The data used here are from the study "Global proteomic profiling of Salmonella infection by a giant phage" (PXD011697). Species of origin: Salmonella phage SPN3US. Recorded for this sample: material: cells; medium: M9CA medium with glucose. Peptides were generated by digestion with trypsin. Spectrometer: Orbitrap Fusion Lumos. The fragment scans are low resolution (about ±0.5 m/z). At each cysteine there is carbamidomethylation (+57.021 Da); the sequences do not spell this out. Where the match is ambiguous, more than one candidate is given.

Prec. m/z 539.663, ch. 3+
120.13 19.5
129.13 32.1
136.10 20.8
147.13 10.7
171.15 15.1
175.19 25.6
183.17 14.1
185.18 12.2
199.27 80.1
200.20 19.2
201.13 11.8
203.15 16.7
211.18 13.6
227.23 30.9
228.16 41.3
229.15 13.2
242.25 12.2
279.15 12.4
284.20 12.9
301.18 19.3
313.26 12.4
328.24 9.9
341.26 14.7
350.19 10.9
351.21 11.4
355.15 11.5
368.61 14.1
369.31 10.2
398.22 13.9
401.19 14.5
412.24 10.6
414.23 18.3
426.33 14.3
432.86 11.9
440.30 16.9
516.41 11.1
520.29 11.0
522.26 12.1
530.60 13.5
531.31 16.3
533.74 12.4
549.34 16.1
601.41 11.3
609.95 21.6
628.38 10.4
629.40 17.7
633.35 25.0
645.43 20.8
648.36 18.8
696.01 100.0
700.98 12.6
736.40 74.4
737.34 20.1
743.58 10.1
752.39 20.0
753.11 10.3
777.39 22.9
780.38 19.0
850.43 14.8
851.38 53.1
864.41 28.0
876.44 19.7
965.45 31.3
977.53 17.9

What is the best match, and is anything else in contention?
LLTAQLLKPYLTSR [99%]

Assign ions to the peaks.
136.10 is imm. Y, 175.19 is y1, 199.27 is a2, 227.23 is b2, 328.24 is b3, 533.74 is precursor-H2O³⁺, 609.95 is y10²⁺, 645.43 is y11²⁺, 696.01 is y12²⁺, 736.40 is y6, 737.34 is y6 M+1, 752.39 is y13²⁺, 864.41 is y7, 977.53 is y8

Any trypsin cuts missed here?
Count: 0.